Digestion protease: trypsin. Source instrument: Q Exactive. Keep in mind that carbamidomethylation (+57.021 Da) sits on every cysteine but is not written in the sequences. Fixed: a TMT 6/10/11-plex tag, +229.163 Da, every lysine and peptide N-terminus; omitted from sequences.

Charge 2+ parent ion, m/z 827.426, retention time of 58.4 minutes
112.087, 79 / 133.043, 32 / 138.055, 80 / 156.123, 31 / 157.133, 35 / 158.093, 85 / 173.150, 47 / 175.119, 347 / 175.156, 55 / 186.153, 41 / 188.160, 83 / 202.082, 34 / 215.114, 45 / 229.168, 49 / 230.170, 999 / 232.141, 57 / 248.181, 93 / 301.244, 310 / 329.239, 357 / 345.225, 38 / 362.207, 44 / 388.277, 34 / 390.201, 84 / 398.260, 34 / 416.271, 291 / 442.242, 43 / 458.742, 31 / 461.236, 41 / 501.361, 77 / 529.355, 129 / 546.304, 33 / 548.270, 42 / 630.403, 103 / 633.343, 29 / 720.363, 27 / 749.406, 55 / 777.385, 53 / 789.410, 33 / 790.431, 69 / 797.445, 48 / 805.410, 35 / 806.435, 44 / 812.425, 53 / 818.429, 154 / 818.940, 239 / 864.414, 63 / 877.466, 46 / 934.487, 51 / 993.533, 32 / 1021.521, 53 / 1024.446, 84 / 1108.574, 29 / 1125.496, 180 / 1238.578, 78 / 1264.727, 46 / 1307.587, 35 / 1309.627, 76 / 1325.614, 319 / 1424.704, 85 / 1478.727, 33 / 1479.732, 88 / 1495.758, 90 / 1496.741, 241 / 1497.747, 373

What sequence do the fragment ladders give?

Since the precursor at m/z 827.426 has charge 2+, its neutral mass is 1652.837 Da.

y series, read from the C-terminus, beginning at water plus a proton (19.018):
y1 175.119: +156.101 = R
y2 232.141: +57.022 = G
y3 345.225: +113.084 = L/I
y5 546.304: +201.079 = a gap, perhaps N + S
y7 720.363: +174.059 = a gap consistent with S + S
y8 777.385: +57.022 = G
y9 864.414: +87.029 = S
y10 1024.446: +160.032 = C(+57.02)
y11 1125.496: +101.050 = T
y12 1238.578: +113.082 = L/I
y13 1325.614: +87.036 = S
Mass difference, last y ion to MH+: 328.23 = V with the terminal +229.16

b-ion ladder, read starting at the N-terminus, from a single proton (1.007):
b1 329.239: +328.232 = V with the terminal +229.16
b2 416.271: +87.032 = S
b3 529.355: +113.084 = L/I
b4 630.403: +101.048 = T
b5 790.431: +160.028 = C(+57.02)
b6 877.466: +87.035 = S
b7 934.487: +57.021 = G
b8 1021.521: +87.034 = S
b? 1309.627: +288.106 = a gap, perhaps C(+57.02) + Q
b? 1479.732: +170.105 = a gap, perhaps A + V, or G + L/I
(MH+ - H2O) less the final b ion: 156.10 = R

Given the precursor mass, the b ion at 1021.521 and the y ion at 546.304 break bonds that are 87.03 apart: S

From these steps alone: VSLTCSGSS(201.079 Da)LGR. Any L could be I.

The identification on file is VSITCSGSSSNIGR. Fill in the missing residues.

Gap 201.079 -> SN (201.075)
The whole peptide comes to 1652.835 Da, against 1652.837 measured.

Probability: 99%
Fragment assignments:
175.119 → y1
232.141 → y2
345.225 → y3
546.304 → y5
720.363 → y7
777.385 → y8
864.414 → y9
1024.446 → y10
1125.496 → y11
1238.578 → y12
1325.614 → y13
329.239 → b1
416.271 → b2
529.355 → b3
630.403 → b4
790.431 → b5
877.466 → b6
934.487 → b7
1021.521 → b8
1309.627 → b11
1479.732 → b13
158.093 → y1-NH3
215.114 → y2-NH3
442.242 → y4-NH3
398.260 → b2-H2O
301.244 → a1
388.277 → a2
501.361 → a3
202.082 → int. SN
112.087 → imm. R-NH3
133.043 → imm. C(cam)
230.170 → whole tag